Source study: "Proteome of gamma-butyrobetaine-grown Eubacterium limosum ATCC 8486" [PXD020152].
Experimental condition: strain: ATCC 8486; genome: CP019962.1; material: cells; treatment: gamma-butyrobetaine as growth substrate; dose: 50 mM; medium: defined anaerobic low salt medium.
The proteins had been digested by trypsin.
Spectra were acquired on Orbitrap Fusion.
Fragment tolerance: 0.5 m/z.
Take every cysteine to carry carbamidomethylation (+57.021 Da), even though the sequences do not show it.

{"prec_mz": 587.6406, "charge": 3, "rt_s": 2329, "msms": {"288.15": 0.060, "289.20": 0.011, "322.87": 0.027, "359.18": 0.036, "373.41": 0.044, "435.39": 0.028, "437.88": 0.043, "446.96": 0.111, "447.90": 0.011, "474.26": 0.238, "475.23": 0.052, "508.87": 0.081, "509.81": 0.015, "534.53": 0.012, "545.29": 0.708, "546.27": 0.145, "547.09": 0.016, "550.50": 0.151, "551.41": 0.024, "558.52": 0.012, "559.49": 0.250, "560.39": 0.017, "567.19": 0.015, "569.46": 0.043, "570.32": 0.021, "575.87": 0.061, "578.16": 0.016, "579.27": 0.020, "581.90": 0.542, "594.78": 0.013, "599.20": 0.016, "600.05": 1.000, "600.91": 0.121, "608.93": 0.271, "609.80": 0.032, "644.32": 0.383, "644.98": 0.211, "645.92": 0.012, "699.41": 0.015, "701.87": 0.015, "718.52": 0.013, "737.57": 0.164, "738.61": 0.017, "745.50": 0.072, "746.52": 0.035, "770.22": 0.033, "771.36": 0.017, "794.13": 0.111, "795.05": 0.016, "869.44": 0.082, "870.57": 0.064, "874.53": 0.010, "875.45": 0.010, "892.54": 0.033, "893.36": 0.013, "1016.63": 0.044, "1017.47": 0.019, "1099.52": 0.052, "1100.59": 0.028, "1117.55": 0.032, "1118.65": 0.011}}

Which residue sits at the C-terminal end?
It is arginine (R).

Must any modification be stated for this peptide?
No, nothing to report.

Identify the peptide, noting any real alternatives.
* TPEELEAVFTVADALR	very strong

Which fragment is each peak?
288.15 y2, 359.18 y3, 474.26 y4, 545.29 y5, 644.32 y6, 322.87 y6++, 745.50 y7, 373.41 y7++, 892.54 y8, 446.96 y8++, 570.32 b5, 770.22 b7, 869.44 b8, 435.39 b8++, 1016.63 b9, 508.87 b9++, 1117.55 b10, 559.49 b10++, 608.93 b11++, 737.57 b14++, 794.13 b15++, 437.88 y8-H2O++, 1099.52 b10-H2O, 550.50 b10-H2O++, 600.05 b11-H2O++, 581.90 p-H2O+++, 475.23 y4 isotope, 546.27 y5 isotope, 746.52 y7 isotope, 771.36 b7 isotope, 893.36 y8 isotope, 1017.47 b9 isotope, 1100.59 b10-H2O isotope, 1118.65 b10 isotope

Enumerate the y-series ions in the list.
y2, y3, y4, y5, y6, y7 and y8.

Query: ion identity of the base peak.
m/z 600.05, ion b11-H2O++, the first 11 residues (TPEELEAVFTV), charge 2+ after loss of water.